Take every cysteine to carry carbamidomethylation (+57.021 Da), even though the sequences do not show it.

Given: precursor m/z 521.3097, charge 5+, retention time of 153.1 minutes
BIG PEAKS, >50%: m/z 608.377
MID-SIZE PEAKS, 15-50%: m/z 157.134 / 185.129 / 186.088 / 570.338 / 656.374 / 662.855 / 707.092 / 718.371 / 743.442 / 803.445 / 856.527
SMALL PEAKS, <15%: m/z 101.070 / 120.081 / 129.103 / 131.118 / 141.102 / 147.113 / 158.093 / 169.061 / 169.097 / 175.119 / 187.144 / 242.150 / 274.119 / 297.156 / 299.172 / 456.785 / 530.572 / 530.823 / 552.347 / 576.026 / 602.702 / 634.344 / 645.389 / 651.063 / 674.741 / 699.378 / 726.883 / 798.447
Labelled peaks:
608.377: y17^3
707.092: y20^3
186.088: b2
242.150: int(AGL)
576.026: y16^3
297.156: int(PAQ)
101.070: imm Q
175.119: y1
674.741: y19^3
169.061: b2-NH3
651.063: y18^3
299.172: int(NAL)
552.347: y15^3
158.093: a2
Best match: GQNALPAQPAGLRPPKPPRPASLLR
Match probability: 0.90
Molecular formula: C116H196N38O30
Calculated monoisotopic mass: 2601.4980 Da
Intensity explained: 48%
Backbone bonds with an ion: 8 of 24
Taxon: Homo sapiens
Residues the ladder does not order: G1-Q2, N3-L5, G11-L24

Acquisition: Origin (species): Homo sapiens. Sample conditions: material: cell line; strain: KURAMOCHI. Enzyme: trypsin. Fragmentation mode: HCD.